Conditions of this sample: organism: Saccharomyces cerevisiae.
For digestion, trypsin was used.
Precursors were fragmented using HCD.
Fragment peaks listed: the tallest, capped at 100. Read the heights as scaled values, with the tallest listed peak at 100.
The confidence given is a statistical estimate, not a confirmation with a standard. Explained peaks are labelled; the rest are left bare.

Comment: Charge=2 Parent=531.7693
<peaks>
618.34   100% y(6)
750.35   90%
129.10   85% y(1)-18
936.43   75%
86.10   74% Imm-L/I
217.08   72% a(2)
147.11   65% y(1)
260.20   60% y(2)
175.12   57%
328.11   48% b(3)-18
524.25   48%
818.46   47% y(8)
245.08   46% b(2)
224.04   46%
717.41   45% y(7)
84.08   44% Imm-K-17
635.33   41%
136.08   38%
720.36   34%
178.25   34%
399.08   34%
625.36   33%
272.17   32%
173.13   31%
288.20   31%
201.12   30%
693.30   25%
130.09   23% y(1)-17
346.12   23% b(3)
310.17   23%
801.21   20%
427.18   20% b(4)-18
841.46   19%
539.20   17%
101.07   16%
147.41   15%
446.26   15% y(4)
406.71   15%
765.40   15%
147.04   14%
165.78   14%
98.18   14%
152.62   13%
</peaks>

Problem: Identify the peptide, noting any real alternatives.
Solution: DETVATADIK
Reliability: 99%
Also possible: none

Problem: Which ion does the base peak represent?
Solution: Assignment for m/z 618.34: y(6), i.e. the last 6 residues (ATADIK), charge 1+.